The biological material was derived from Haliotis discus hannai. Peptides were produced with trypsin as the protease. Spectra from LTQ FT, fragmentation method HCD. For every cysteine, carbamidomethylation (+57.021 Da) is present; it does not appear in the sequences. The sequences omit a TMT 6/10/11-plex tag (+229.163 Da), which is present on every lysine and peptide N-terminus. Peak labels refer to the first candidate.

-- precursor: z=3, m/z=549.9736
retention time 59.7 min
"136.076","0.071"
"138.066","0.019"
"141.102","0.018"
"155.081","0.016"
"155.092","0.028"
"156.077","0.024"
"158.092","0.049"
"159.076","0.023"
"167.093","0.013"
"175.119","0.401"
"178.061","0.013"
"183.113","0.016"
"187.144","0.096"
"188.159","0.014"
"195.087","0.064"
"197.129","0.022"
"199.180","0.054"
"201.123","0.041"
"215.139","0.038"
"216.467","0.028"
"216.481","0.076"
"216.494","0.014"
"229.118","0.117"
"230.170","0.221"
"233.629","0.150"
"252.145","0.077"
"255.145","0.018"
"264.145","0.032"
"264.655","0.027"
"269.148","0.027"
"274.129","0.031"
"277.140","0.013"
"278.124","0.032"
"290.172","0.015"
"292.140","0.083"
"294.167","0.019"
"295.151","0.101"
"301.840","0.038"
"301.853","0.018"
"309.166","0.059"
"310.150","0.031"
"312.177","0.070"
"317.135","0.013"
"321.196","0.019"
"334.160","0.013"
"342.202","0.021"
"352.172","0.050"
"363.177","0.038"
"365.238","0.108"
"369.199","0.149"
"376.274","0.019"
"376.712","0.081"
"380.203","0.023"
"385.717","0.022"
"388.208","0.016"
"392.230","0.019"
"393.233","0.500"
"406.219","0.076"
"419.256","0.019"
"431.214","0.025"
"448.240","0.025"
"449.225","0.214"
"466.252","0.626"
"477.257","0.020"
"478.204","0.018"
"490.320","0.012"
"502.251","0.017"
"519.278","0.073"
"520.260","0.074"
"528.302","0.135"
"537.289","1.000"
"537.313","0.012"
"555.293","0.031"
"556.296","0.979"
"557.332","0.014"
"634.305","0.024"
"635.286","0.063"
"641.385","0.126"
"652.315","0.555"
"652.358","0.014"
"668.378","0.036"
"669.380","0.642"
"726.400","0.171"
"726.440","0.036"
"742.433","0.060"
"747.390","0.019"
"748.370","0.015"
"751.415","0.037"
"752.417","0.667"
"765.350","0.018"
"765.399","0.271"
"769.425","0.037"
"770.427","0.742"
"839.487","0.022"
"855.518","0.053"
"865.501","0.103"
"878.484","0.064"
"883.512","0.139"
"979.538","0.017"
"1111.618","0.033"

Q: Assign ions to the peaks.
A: 136.076: Y immonium, 155.081: PG internal, 158.092: y1-NH3, 167.093: GH-CO internal, 175.119: y1, 187.144: IT-CO internal, 195.087: GH internal, 197.129: IT-H2O internal, 201.123: ID-CO internal, 215.139: IT internal, 229.118: ID internal, 230.170: whole tag, 233.629: y4²⁺, 269.148: y5²⁺, 292.140: PGH internal, 294.167: y2-H2O, 295.151: y2-NH3, 312.177: y2, 342.202: IID internal, 352.172: y3-NH3, 363.177: APGH internal, 365.238: a1, 369.199: y3, 393.233: b1, 448.240: y4-H2O, 449.225: y4-NH3, 466.252: y4, 520.260: y5-NH3, 528.302: a2, 537.289: y5, 556.296: b2, 634.305: y6-H2O, 635.286: y6-NH3, 641.385: a3, 652.315: y6, 669.380: b3, 742.433: a4, 747.390: y7-H2O, 748.370: y7-NH3, 752.417: b4-H2O, 765.399: y7, 770.427: b4, 855.518: a5, 865.501: b5-H2O, 878.484: y8, 883.512: b5, 979.538: y9, 1111.618: b7

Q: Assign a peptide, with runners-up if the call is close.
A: YYITIIDAPGHR
Assignment confidence: very high, 99%

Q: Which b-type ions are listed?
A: b1, b2, b3, b4, b5 and b7.

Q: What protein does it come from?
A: Elongation factor 1-alpha (EF1A, R9QMW9), residues 72 to 83.

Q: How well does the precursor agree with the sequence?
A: That is an error of +0.4 ppm, since the calculated m/z is 549.9734.